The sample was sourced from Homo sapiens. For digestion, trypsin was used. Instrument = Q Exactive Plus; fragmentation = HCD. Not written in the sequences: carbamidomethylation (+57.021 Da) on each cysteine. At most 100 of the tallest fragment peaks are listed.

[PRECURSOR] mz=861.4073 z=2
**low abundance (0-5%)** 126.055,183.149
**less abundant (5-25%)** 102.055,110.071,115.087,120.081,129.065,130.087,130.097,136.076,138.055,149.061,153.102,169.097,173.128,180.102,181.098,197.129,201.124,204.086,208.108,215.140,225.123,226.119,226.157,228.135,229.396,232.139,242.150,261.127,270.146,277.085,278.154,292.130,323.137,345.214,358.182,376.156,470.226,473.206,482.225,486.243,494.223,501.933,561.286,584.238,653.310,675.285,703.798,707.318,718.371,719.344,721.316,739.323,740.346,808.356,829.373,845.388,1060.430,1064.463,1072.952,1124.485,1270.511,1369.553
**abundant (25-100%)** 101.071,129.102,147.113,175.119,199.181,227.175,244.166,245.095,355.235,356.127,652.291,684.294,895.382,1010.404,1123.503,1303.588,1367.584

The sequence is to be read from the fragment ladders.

The precursor's neutral mass is 1720.800 Da, given m/z 861.4073 and charge 2+.

y series, read from the C-terminus, starting from water plus a proton (19.018):
y1 147.113: +128.095 = K
y2 244.166: +97.053 = P
y3 345.214: +101.048 = T
y5 561.286: +216.072 = a gap that may be D + T, or E + S (this step gives no order)
y6 721.316: +160.030 = C(+57.02)
y7 808.356: +87.040 = S
y8 895.382: +87.026 = S
y9 1010.404: +115.022 = D
y10 1123.503: +113.099 = L/I
y12 1367.584: +244.081 = a gap that may be D + E, or M(+15.99) + P (this step gives no order)
The last y ion falls 354.22 short of MH+, which corresponds to an unresolved gap

b series read N-terminus first; origin at a proton (1.007):
b2 227.175: +226.168 = perhaps L/I + L/I
b3 355.235: +128.060 = Q

Partial sequence: [226.168]Q[244.081]LDSSC[216.072]TPK. Each L may be isoleucine.

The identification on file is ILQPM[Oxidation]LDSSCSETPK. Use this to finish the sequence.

IL weighs 226.168, for the gap of 226.168.
PM[Oxidation] weighs 244.088, for the gap of 244.081.
SE weighs 216.075, for the gap of 216.072.
Whole peptide: calculated 1720.801 Da, measured 1720.800.

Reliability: almost certain
Assigned peaks: 147.113 y1; 244.166 y2; 345.214 y3; 561.286 y5; 721.316 y6; 808.356 y7; 895.382 y8; 1010.404 y9; 1123.503 y10; 1270.511 y11; 1367.584 y12; 684.294 y12++; 227.175 b2; 355.235 b3; 129.102 y1-H2O; 130.087 y1-NH3; 226.157 y2-H2O; 1303.588 y12-CH4SO; 652.291 y12-CH4SO++; 675.285 y12-H2O++; 739.323 y13-H2O++; 199.181 a2; 226.119 int QP; 242.150 int LQ; 245.095 int PM[Oxidation]; 261.127 int M[Oxidation]L; 358.182 int PM[Oxidation]L; 376.156 int M[Oxidation]LD; 473.206 int PM[Oxidation]LD; 101.071 imm Q; 102.055 imm E